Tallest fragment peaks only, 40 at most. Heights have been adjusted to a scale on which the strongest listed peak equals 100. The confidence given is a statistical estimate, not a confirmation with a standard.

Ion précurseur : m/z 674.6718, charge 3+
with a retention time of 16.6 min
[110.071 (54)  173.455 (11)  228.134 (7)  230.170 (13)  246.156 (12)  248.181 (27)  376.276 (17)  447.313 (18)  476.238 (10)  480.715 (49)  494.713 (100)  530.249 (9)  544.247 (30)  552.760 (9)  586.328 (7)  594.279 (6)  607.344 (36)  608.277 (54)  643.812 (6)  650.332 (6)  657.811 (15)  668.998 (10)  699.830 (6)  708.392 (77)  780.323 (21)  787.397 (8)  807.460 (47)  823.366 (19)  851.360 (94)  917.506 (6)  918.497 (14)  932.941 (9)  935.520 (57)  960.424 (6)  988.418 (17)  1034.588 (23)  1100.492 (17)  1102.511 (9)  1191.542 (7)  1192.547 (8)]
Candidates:
1. (tmt)-MDC(cam)SGAHVQVTC(cam)AK(tmt)	high
PTMs: a TMT 6/10/11-plex tag on the N-terminus, carbamidomethylation on C3, carbamidomethylation on C12 and a TMT 6/10/11-plex tag on K14; Precursor error: +1.8 ppm; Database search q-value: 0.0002
Fragment matches:
ion	m/z
y1	376.276
y2	447.313
y3	607.344
y4	708.392
y5	807.460
y6	935.520
y7	1034.588
y8 2+	586.328
b2	476.238
b5	780.323
b6	851.360
b7	988.418
b7 2+	494.713
b8 2+	544.247
b9 2+	608.277
b10 2+	657.811
y6-H2O	917.506
y6-NH3	918.497
a6	823.366
a7	960.424
parent-NH3 3+	668.998
internal VQ	228.134
imm. H	110.071
cleaved tag	230.170

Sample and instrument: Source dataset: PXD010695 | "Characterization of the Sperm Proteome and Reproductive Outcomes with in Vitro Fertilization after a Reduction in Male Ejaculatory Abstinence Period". Source species: Homo sapiens. Experimental condition: material: sperm from semen; clinical group: normal. The protease used was trypsin. Mass spectrometer: Orbitrap Fusion. Fragmentation method: HCD.